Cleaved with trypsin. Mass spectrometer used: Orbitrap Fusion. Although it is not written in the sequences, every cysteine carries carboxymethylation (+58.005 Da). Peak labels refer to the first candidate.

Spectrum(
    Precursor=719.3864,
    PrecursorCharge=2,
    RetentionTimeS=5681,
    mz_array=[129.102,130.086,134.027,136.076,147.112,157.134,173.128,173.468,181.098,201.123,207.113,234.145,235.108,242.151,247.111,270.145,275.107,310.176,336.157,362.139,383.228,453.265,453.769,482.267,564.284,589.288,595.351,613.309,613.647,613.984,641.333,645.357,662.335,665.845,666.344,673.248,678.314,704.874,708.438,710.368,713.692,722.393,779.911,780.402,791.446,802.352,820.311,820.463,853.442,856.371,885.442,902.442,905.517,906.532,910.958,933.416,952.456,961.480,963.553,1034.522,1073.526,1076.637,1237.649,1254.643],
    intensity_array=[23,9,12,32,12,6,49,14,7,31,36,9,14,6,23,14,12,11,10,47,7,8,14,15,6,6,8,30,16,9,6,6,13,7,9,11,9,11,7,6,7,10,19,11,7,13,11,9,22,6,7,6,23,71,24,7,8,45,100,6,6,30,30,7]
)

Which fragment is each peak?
{"147.112": "y1 +K", "482.267": "y4 +YTA", "595.351": "y5 +I", "708.438": "y6 +L", "906.532": "y8 +PT", "453.769": "y8 2+", "963.553": "y9 +G", "1076.637": "y10 +L", "1237.649": "y11 +C", "201.123": "b2 +SL", "362.139": "b3 +C", "129.102": "y1-H2O", "130.086": "y1-NH3", "173.128": "a2", "247.111": "int. LC-CO", "275.107": "int. LC", "336.157": "int. YTA", "136.076": "immonium Y"}

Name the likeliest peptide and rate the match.
SLCLGPTLIYTAK, 0.99

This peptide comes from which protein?
Succinate dehydrogenase cytochrome b560 subunit, mitochondrial (SDHC, D0VWV4), residues 105 to 117.